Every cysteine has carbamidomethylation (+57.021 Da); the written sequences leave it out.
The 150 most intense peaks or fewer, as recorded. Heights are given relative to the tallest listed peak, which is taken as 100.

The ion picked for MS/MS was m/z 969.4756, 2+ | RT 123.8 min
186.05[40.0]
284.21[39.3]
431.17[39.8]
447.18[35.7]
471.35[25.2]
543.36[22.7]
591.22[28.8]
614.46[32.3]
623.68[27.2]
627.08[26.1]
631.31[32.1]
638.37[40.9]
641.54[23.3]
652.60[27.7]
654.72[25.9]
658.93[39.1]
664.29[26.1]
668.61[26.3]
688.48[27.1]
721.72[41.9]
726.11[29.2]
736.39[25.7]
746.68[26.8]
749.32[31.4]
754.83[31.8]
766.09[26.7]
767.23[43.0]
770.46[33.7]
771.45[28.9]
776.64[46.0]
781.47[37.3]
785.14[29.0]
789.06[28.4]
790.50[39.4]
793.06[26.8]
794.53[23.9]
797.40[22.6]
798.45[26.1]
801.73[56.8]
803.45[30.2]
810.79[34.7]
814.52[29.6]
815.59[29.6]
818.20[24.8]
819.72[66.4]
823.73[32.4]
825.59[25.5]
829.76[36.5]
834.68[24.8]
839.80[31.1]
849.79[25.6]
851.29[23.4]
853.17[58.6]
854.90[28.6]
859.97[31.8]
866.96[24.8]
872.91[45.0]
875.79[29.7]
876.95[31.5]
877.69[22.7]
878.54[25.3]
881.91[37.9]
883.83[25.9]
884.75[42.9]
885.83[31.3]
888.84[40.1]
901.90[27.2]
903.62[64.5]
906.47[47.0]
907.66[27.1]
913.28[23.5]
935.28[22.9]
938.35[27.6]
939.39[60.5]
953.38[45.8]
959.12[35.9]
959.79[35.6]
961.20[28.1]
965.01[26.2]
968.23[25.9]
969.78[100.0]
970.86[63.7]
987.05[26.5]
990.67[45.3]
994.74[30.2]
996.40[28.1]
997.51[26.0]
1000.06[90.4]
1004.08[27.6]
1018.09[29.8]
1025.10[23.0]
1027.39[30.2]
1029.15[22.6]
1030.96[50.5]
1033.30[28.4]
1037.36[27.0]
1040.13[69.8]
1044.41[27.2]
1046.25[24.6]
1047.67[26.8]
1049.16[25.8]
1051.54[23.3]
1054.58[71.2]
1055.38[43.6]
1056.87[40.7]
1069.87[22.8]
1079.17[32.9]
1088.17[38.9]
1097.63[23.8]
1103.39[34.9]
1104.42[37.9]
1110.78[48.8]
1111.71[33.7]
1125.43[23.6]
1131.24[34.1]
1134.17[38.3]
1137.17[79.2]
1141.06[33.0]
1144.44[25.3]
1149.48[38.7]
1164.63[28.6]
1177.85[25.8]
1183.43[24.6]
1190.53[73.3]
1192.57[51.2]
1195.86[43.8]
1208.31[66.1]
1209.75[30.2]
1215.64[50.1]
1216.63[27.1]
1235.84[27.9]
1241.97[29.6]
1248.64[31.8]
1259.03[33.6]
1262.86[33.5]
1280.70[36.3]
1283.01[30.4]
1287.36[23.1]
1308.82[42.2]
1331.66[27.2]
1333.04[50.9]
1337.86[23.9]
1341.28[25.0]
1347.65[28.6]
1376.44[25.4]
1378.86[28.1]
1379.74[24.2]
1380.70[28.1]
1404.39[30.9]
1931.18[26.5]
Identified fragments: 447.18 = y4 | 631.31 = y6 +AL | 1103.39 = y11 | 1347.65 = y13 +PF | 284.21 = b3 +LVA | 431.17 = b4 +F | 591.22 = b5 +C | 688.48 = b6 +P | 906.47 = b8 +FA | 186.05 = y2-H2O | 878.54 = a8 | 907.66 = b8 13C
Suggested sequence: LVAFCPFASSQVALENAN
Confidence in the match: moderate
Also possible: none
Observed mass: 1936.937 Da

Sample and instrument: Species: Homo sapiens. The digestion used trypsin. Peptides were fragmented with CID and the spectra were recorded on Orbitrap Fusion. Expect fragment mass errors of up to 0.5 m/z.